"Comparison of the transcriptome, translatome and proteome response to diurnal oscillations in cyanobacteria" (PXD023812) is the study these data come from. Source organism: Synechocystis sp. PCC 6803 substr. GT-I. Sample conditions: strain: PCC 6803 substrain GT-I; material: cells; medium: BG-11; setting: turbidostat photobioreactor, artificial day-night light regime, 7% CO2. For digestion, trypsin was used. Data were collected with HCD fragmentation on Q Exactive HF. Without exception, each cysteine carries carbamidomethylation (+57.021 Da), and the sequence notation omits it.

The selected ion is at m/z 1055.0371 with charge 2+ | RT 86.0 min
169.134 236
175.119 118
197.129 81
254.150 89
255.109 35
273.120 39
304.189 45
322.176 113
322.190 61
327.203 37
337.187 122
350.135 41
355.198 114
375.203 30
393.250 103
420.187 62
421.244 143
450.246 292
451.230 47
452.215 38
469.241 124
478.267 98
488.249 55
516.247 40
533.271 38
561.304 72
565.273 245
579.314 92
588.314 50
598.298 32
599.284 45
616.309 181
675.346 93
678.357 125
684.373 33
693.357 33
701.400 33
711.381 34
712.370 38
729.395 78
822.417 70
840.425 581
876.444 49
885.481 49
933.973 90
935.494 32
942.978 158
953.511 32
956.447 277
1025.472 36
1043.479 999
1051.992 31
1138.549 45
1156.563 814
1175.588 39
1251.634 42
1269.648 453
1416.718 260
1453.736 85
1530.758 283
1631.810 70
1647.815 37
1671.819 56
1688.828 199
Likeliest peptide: (pyro)-QLPVGTNFLLSDYLDQFR
Conf.: very high
Modified residues: cyclisation to pyroglutamate on the N-terminus
Molecular formula: C98H145N23O29
Bond coverage: 15 of 17
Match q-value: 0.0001
From protein: Sll0413 protein (sll0413, Q55114)
Protein positions: 133-150
Protein's organism: Synechocystis sp.
Ion assignments:
175.119 → y1
197.129 → a2
254.150 → int(PVG)
255.109 → int(GTN-H2O)
273.120 → int(GTN)
322.176 → b3
322.190 → y2
355.198 → int(PVGT)
375.203 → int(NFL)
393.250 → a4
420.187 → int(GTNF)
421.244 → b4
450.246 → y3
469.241 → int(PVGTN)
478.267 → b5
561.304 → b6-H2O
565.273 → y4
579.314 → b6
616.309 → int(PVGTNF)
675.346 → b7-H2O
678.357 → y5
693.357 → b7
822.417 → b8-H2O
840.425 → b8
933.973 → y16-H2O²⁺
935.494 → b9-H2O
942.978 → y16²⁺
953.511 → b9
956.447 → y7
1025.472 → y8-H2O
1043.479 → y8
1138.549 → y9-H2O
1156.563 → y9
1251.634 → b12-NH3
1269.648 → y10
1416.718 → y11
1530.758 → y12
1631.810 → y13
1688.828 → y14